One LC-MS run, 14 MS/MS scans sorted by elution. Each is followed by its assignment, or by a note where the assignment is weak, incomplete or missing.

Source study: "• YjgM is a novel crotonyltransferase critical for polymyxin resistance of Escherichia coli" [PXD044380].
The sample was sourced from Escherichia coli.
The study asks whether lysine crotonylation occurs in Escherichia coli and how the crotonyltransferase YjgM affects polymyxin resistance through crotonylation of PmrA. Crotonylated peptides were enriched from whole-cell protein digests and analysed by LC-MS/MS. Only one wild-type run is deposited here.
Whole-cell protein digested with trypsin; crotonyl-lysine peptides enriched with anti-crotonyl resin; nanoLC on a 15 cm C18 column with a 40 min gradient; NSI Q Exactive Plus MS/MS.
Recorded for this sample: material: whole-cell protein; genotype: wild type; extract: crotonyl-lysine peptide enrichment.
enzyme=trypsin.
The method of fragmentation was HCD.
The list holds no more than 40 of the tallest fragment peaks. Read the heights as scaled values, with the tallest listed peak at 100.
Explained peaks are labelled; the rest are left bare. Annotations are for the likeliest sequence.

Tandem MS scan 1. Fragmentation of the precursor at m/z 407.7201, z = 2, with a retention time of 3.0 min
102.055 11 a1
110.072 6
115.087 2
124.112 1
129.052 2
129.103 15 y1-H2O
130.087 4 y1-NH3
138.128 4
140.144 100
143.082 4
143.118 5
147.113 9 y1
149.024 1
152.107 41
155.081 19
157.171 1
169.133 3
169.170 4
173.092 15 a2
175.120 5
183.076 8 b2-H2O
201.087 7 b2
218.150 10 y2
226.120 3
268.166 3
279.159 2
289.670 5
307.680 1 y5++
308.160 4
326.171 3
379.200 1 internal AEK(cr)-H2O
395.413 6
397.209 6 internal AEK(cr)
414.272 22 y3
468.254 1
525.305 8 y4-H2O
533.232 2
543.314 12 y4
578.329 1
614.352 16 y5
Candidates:
  EAAEK(cr)AK - 90%
Modified residues: crotonylation on K5; Monoisotopic mass: 813.4232 Da; Mass error: +3.0 ppm; Taxon: Escherichia coli; Measured neutral mass: 813.426 Da

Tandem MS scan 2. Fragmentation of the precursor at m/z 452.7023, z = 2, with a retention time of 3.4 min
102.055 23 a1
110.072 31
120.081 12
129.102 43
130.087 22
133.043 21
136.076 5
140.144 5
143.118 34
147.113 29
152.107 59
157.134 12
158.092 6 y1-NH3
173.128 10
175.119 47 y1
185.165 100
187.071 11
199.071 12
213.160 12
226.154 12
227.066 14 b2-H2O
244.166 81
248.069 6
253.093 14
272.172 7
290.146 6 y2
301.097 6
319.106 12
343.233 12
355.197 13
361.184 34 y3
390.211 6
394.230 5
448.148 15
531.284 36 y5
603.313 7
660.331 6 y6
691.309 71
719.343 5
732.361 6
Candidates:
  EDEGLADR - 90%
Modified residues: none; Monoisotopic mass: 903.3934 Da; Mass error: -3.7 ppm; Taxon: Escherichia coli; Measured neutral mass: 903.390 Da

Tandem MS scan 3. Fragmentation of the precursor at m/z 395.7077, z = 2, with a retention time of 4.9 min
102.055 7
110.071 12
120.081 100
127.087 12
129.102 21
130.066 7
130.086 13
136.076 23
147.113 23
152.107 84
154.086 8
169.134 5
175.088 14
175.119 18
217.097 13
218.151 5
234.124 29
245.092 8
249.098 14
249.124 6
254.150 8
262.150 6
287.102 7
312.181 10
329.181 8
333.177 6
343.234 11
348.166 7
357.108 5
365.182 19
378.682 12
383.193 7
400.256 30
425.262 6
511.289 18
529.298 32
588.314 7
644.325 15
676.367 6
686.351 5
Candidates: unassigned
Measured neutral mass: 789.401 Da

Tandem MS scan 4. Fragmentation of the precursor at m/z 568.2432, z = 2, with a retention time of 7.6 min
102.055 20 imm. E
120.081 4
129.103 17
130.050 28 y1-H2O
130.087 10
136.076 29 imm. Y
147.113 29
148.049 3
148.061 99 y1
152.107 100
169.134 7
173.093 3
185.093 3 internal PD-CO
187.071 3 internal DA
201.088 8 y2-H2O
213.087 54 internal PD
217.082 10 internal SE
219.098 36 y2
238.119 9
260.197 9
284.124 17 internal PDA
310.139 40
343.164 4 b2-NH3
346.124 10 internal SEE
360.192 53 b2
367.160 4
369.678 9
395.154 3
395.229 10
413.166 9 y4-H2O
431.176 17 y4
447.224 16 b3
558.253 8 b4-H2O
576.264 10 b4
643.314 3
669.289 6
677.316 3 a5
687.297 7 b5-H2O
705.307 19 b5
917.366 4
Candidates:
  YK(cr)SEEPDAE - 95%
Modified residues: crotonylation on K2; Monoisotopic mass: 1134.4717 Da; Mass error: +0.1 ppm; Taxon: Escherichia coli; Measured neutral mass: 1134.472 Da

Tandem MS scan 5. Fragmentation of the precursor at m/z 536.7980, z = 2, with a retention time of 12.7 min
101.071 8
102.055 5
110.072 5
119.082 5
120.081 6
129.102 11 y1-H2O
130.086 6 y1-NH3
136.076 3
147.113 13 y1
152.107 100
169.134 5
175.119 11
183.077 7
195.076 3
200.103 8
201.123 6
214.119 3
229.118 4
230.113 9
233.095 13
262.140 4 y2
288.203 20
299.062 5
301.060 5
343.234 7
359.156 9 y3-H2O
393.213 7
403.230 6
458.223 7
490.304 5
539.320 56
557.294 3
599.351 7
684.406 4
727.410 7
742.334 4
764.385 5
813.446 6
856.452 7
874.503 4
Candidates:
  LK(cr)SLVSDDK - 40%
Measured neutral mass: 1071.581 Da

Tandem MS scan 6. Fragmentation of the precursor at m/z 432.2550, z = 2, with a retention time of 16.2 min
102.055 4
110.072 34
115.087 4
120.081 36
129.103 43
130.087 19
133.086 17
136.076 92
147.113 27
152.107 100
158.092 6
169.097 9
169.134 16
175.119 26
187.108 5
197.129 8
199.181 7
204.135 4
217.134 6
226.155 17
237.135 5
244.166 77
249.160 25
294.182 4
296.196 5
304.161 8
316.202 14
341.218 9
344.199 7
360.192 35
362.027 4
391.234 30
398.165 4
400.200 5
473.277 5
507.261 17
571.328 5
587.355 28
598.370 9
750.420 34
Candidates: no peptide assigned
Measured neutral mass: 862.495 Da

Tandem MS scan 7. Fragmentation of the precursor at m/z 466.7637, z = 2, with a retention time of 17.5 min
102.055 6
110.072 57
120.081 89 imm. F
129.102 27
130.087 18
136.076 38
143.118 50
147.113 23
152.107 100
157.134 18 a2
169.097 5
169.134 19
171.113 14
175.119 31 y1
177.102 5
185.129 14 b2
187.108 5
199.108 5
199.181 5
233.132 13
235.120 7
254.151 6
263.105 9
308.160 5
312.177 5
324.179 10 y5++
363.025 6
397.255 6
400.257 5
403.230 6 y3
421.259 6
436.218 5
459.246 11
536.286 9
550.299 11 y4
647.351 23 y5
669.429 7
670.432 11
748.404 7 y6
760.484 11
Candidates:
  ALTPFIDR - 85%
Modified residues: none; Monoisotopic mass: 931.5127 Da; Mass error: +0.1 ppm; Taxon: Escherichia coli; Measured neutral mass: 931.513 Da

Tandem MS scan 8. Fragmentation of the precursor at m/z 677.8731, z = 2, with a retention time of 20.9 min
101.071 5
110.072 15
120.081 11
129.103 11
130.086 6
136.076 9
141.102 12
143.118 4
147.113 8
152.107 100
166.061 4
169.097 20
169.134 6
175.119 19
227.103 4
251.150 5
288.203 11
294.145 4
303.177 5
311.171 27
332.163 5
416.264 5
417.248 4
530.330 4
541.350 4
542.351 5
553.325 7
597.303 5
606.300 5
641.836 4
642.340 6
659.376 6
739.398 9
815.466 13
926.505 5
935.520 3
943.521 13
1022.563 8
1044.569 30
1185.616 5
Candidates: unidentified
Measured neutral mass: 1353.732 Da

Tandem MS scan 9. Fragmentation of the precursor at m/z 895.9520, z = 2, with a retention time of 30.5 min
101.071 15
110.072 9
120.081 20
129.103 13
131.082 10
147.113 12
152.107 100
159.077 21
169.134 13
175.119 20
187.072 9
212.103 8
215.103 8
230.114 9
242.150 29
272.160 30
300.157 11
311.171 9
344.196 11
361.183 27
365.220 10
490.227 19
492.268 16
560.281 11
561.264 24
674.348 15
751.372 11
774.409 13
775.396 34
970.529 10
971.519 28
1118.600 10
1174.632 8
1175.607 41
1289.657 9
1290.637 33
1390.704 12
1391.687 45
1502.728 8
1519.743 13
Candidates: unknown
Measured neutral mass: 1789.889 Da

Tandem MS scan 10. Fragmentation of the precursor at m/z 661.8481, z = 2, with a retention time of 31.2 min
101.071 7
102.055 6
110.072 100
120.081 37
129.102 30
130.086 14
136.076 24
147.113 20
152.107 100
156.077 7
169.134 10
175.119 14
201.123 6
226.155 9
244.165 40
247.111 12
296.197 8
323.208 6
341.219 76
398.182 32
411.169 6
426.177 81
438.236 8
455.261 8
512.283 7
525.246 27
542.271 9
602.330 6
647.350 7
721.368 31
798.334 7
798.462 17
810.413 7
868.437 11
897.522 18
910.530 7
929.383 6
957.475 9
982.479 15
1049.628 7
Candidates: not identified
Measured neutral mass: 1321.682 Da

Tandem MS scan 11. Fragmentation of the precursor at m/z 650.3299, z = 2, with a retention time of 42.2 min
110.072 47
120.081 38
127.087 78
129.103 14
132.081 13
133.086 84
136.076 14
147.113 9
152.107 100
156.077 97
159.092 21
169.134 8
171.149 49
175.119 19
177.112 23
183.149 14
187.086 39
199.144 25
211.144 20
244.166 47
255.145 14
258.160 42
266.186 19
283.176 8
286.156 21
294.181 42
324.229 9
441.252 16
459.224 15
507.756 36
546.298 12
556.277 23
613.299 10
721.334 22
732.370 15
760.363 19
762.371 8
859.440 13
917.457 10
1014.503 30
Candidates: no peptide assigned
Measured neutral mass: 1298.645 Da

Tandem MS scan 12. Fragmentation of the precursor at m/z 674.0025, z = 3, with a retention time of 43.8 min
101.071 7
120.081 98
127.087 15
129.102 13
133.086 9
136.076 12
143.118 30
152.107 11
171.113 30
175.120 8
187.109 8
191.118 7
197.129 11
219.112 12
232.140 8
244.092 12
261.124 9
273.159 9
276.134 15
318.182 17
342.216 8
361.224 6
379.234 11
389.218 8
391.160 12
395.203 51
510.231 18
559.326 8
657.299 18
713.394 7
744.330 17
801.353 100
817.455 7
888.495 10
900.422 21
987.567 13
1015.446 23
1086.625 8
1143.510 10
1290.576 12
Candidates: no reliable match
Measured neutral mass: 2018.986 Da

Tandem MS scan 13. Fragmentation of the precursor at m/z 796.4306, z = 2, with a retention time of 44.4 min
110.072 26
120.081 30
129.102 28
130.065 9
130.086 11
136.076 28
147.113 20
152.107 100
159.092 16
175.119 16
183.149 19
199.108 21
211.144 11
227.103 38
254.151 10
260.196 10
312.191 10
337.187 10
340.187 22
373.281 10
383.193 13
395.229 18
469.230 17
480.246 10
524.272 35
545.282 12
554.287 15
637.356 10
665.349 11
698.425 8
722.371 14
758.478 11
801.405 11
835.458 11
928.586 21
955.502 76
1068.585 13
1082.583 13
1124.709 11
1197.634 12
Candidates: not identified
Measured neutral mass: 1590.847 Da

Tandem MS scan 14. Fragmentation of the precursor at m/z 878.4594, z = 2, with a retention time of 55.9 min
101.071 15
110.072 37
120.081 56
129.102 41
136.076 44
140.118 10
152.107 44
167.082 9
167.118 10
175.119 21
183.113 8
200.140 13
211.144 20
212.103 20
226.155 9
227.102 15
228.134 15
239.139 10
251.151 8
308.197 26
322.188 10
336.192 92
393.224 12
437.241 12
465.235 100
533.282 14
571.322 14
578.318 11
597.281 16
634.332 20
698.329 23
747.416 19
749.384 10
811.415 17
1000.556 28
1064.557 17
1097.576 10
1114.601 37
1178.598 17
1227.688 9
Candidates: no peptide assigned
Measured neutral mass: 1754.904 Da